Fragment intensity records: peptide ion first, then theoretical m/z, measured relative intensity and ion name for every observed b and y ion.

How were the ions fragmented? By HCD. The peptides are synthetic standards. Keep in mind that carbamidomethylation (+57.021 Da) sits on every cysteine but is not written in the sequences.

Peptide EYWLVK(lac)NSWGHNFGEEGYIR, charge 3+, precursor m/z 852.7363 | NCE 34
175.119: 77 y1
288.203: 27 y2
293.113: 52 b2
479.193: 47 b3
508.288: 49 y4
592.277: 17 b4
611.286: 15 y10 2+
637.330: 27 y5
639.797: 16 y11 2+
732.836: 7 y12 2+
766.373: 11 y6
776.352: 19 y13 2+
823.394: 55 y7
833.374: 36 y14 2+
933.432: 67 y15 2+
970.463: 68 y8
982.966: 57 y16 2+
1039.508: 38 y17 2+
1084.506: 89 y9
1132.548: 10 y18 2+
1221.565: 42 y10
1278.586: 100 y11
1464.666: 26 y12
1551.698: 22 y13
1665.740: 22 y14

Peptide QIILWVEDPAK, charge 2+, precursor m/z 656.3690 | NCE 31
147.113: 100 y1
218.150: 35 y2
242.150: 15 b2
315.203: 44 y3
355.234: 11 b3
430.230: 4 y4
479.256: 16 y8 2+
559.272: 14 y5
592.340: 1 y10 2+
658.341: 14 y6
844.420: 23 y7
957.504: 17 y8
997.535: 1 b8
1070.588: 14 y9

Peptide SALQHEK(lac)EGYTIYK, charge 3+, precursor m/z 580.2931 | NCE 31
147.113: 87 y1
159.076: 100 b2
272.160: 23 b3
310.176: 87 y2
372.700: 1 y6 2+
423.260: 12 y3
433.722: 3 b7 2+
524.308: 56 y4
666.321: 20 b6
670.330: 54 y10 2+
687.371: 17 y5
734.359: 3 y11 2+
744.393: 44 y6
790.901: 78 y12 2+
796.883: 3 b13 2+
826.420: 20 y13 2+
873.435: 10 y7
995.479: 4 b8
1052.501: 8 b9
1073.551: 15 y8
1202.594: 20 y9
1339.653: 16 y10

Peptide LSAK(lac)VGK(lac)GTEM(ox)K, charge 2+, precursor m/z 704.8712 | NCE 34
147.113: 7 y1
201.123: 4 b2
272.160: 3 b3
294.148: 1 y2
469.237: 1 y8 2+
472.277: 13 b4
524.238: 1 y4
569.295: 1 y9 2+
571.345: 4 b5
838.398: 54 y7
937.466: 100 y8
986.552: 25 b9